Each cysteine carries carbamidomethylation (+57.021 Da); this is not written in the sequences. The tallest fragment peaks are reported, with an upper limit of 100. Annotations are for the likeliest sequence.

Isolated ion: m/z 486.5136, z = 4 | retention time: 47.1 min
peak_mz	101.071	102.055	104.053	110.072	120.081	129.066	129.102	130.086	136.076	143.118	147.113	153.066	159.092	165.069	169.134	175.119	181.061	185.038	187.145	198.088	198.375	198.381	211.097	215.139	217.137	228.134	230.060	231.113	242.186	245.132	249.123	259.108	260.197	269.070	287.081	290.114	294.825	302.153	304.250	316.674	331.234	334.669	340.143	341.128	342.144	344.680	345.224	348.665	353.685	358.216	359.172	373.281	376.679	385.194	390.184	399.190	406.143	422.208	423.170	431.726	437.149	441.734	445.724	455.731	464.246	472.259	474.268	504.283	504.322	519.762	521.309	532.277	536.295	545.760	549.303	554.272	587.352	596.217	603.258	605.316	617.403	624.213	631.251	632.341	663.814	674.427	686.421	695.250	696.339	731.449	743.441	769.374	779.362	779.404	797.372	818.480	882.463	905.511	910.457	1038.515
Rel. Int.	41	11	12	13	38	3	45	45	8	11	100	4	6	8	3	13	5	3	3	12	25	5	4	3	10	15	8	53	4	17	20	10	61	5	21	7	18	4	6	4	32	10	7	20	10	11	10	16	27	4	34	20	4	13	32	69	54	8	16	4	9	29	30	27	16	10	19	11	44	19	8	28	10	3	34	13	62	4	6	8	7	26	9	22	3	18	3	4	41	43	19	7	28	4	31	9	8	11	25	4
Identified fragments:
101.071	Imm-Q
102.055	Imm-E
104.053	Imm-M
110.072	Imm-H
129.102	y1-H2O
130.086	y1-NH3
147.113	y1
187.145	y3^2
228.134	internal GGI
242.186	y2-H2O
260.197	y2
302.153	internal GIM
348.665	b5^2
358.216	internal IML
373.281	y3
390.184	b6-H2O^2
399.190	b6^2
455.731	b7^2
504.322	y4
519.762	b8^2
536.295	b4
554.272	b9-H2O^2
617.403	y5
663.814	b12^2
674.427	y6
731.449	y7
769.374	a6
779.362	b6-H2O
797.372	b6
818.480	y8
882.463	a7
905.511	y9
910.457	b7
1038.515	b8
Match: HREICTIQSSGGIMLLK (prob. 0.99)
Modifications: only the fixed ones; Elemental formula: C82H143N25O25S2; Backbone bonds with an ion: 13 of 16; Protein's organism: Homo sapiens; Neutral mass: 1942.025 Da

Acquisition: The sample was obtained from Homo sapiens. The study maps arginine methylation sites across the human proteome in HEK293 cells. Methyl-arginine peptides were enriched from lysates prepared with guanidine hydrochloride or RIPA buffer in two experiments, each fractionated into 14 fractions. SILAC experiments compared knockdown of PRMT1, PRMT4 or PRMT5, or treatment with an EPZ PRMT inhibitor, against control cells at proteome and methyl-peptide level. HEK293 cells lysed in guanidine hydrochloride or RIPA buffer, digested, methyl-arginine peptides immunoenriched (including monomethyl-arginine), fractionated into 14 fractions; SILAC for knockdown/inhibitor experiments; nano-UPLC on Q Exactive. Sample conditions: strain: HEK293; material: cells; fraction: 01. The peptides come from proteins digested with trypsin. Fragmentation was carried out by HCD.